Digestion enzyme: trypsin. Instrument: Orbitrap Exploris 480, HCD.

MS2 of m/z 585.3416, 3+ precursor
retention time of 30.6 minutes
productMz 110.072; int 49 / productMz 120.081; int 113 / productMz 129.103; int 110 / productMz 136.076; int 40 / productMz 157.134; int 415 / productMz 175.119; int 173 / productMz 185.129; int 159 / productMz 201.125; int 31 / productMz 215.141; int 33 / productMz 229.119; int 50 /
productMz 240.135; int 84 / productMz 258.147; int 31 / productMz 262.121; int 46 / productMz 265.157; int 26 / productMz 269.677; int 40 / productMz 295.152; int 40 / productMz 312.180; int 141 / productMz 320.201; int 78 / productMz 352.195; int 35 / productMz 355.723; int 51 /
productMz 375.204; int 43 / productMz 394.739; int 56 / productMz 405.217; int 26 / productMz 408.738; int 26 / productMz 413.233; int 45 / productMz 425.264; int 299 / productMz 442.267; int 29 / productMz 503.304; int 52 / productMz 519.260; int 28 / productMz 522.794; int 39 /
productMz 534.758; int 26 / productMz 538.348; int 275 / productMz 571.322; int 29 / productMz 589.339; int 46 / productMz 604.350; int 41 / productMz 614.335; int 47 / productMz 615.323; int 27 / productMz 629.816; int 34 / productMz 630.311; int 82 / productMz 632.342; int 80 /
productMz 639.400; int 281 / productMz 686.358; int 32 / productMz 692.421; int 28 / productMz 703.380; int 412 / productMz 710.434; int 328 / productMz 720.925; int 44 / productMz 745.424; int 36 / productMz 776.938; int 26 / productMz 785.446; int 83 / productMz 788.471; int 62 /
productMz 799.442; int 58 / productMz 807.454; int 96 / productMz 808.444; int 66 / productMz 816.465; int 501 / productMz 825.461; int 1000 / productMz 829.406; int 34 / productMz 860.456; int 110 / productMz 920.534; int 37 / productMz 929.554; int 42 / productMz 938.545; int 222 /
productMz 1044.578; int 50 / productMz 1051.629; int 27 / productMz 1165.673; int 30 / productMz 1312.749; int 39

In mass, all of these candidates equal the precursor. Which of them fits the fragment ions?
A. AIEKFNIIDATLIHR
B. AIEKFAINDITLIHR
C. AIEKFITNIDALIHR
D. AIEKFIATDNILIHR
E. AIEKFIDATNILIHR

AIEKFNIIDATLIHR, option A. A count of matched b and y ions gives 27 for A, 14 for B, 12 for C, 12 for D and 12 for E.

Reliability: high, 99%
What each peak is:
175.119 y1
312.180 y2
425.264 y3
538.348 y4
269.677 y4(2+)
639.400 y5
320.201 y5(2+)
710.434 y6
355.723 y6(2+)
825.461 y7
413.233 y7(2+)
938.545 y8
1051.629 y9
1165.673 y10
1312.749 y11
720.925 y12(2+)
785.446 y13(2+)
185.129 b2
442.267 b4
589.339 b5
703.380 b6
352.195 b6(2+)
816.465 b7
408.738 b7(2+)
929.554 b8
1044.578 b9
522.794 b9(2+)
295.152 y2-NH3
692.421 y6-H2O
807.454 y7-H2O
808.444 y7-NH3
920.534 y8-H2O
776.938 y13-NH3(2+)
571.322 b5-H2O
686.358 b6-NH3
799.442 b7-NH3
157.134 a2
788.471 a7
201.125 int(ID-CO)
215.141 int(TL)
229.119 int(ID)
240.135 int(EK-H2O)
258.147 int(EK)
262.121 int(FN)
375.204 int(FNI)
405.217 int(EKF)
503.304 int(KFNI)
519.260 int(EKFN)
110.072 H immonium
120.081 F immonium